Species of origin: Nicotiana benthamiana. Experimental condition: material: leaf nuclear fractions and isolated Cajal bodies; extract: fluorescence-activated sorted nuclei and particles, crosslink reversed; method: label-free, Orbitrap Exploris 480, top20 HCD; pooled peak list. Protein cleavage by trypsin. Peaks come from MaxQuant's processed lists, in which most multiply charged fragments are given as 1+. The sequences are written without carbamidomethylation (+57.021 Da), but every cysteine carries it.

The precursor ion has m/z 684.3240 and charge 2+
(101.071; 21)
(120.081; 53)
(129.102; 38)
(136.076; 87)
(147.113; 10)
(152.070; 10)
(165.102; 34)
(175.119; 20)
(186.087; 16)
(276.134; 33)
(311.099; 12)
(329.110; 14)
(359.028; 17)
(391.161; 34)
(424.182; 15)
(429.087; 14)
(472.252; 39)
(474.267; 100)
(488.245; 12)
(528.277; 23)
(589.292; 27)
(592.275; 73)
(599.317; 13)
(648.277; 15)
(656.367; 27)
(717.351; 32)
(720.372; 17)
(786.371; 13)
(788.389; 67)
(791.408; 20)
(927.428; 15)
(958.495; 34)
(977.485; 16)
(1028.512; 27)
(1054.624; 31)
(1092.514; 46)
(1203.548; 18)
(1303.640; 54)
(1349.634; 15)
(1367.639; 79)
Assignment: FQDWAKPGSM(ox)GK
Estimated probability: 98%
Modifications: oxidation on M10
Precursor mass error: -0.4 ppm
Matched intensity: 41%
Marked peaks:
(101.071; 21) = immonium Q
(120.081; 53) = immonium F
(129.102; 38) = y1-H2O
(136.076; 87) = unknown
(147.113; 10) = y1
(152.070; 10) = unknown
(165.102; 34) = unknown
(175.119; 20) = unknown
(186.087; 16) = unknown
(276.134; 33) = b2
(311.099; 12) = unknown
(329.110; 14) = unknown
(359.028; 17) = unknown
(391.161; 34) = b3
(424.182; 15) = unknown
(429.087; 14) = unknown
(472.252; 39) = unknown
(474.267; 100) = unknown
(488.245; 12) = unknown
(528.277; 23) = y6-CH4SO
(589.292; 27) = unknown
(592.275; 73) = y6
(599.317; 13) = unknown
(648.277; 15) = b5
(656.367; 27) = unknown
(717.351; 32) = unknown
(720.372; 17) = y7
(786.371; 13) = unknown
(788.389; 67) = unknown
(791.408; 20) = y8
(927.428; 15) = unknown
(958.495; 34) = unknown
(977.485; 16) = y9
(1028.512; 27) = y10-CH4SO
(1054.624; 31) = unknown
(1092.514; 46) = y10
(1203.548; 18) = unknown
(1303.640; 54) = unknown
(1349.634; 15) = unknown
(1367.639; 79) = precursor